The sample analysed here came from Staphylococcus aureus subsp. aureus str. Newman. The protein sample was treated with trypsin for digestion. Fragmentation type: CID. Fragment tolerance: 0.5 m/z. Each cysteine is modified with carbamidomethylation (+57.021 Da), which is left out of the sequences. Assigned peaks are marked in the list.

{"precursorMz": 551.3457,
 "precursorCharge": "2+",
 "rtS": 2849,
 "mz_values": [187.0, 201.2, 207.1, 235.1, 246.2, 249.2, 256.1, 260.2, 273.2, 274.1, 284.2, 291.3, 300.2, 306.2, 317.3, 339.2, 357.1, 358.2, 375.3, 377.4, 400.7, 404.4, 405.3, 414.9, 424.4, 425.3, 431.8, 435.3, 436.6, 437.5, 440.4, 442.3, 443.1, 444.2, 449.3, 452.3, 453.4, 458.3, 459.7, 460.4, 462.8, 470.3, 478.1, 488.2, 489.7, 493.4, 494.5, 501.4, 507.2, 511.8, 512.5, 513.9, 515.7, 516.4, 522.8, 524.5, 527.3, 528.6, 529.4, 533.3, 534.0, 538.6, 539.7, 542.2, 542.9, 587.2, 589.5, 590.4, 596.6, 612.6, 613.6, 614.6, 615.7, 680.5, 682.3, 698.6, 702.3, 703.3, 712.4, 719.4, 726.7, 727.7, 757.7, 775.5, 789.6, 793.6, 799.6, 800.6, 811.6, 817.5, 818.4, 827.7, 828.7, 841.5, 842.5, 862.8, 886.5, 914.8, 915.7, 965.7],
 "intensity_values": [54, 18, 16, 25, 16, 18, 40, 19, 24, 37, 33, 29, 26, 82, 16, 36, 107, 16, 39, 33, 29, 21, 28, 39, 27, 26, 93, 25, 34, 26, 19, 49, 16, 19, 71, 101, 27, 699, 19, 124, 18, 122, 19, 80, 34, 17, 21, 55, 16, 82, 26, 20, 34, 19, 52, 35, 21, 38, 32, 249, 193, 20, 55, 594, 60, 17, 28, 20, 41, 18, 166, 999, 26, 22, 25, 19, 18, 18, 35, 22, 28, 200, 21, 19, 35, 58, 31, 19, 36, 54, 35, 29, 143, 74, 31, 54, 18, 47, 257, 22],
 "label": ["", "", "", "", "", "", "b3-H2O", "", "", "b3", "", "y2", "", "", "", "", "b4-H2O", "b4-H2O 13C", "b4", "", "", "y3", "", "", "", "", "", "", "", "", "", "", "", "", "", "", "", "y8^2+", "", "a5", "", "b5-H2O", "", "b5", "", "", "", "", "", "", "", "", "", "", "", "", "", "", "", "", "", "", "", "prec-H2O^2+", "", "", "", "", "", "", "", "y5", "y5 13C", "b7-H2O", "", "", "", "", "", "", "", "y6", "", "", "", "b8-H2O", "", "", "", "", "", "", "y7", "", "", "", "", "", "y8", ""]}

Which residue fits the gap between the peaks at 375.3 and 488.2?
Spacing 112.9 -> leucine or isoleucine (L/I), residue mass 113.1.

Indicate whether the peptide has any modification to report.
Yes. Modification list: a heavy SILAC label on K9 and a heavy SILAC label on K10.

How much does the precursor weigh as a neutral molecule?
In daltons, 1100.677, from (m/z − 1.00728) × 2.

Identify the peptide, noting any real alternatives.
GESTIPLIK[Label:13C(6)15N(2)]K[Label:13C(6)15N(2)] (confidence 99%)

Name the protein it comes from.
Transaldolase (NWMN_1672, A0A0H3K955), residues 98 to 107.